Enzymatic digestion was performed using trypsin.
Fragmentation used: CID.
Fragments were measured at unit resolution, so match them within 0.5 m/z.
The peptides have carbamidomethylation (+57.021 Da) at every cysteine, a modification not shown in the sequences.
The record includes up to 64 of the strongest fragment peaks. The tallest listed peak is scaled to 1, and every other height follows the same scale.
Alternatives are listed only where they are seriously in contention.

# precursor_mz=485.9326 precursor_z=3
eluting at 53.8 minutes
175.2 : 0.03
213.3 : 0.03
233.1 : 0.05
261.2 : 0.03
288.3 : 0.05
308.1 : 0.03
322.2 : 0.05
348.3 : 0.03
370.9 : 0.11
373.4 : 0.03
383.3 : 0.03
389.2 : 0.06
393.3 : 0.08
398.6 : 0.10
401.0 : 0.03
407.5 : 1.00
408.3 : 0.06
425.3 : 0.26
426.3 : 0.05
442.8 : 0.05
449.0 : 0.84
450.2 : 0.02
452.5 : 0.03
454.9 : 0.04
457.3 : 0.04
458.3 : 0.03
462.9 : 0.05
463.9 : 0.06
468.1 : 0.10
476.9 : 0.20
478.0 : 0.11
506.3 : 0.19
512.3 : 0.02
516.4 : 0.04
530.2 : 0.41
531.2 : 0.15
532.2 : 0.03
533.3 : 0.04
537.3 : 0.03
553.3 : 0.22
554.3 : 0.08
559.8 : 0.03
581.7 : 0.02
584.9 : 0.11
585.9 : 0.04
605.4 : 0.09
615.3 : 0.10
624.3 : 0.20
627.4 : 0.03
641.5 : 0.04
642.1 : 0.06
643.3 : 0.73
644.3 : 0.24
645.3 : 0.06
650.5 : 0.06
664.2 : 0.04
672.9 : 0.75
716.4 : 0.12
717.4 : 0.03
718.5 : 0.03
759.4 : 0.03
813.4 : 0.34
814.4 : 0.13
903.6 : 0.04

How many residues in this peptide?
Length: 11 residues.

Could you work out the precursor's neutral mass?
Neutral mass: 1454.776 Da; formula: (m/z − 1.00728) × 3.

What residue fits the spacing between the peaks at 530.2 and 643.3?
Gap: 113.1 | Match: leucine or isoleucine (L/I) | Residue mass: 113.1

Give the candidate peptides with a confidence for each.
RPEFIPYQHLR [near certain]

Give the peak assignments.
y1	175.2
y2	288.3
y3	425.3
y4	553.3
y5	716.4
y6	813.4
y6++	407.5
y7++	463.9
y8++	537.3
y10++	650.5
b3	383.3
b4	530.2
b5	643.3
b5++	322.2
b6++	370.9
b7	903.6
b8++	516.4
b9++	584.9
b4-H2O	512.3
y3 isotope	426.3
b4 isotope	531.2
y4 isotope	554.3
b5 isotope	644.3
y5 isotope	717.4
y6 isotope	814.4

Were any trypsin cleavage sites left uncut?
None present.

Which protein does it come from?
Cytochrome c oxidase subunit 6A1, mitochondrial (CGI_10008574, K1QFF1), residues 73 to 83 (not unique: other genes encoding it, 3).

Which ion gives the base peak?
What appears at m/z 407.5 is y6++, namely the last 6 residues (PYQHLR), charge 2+.

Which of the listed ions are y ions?
y1, y2, y3, y4, y5, y6, y7, y8 and y10.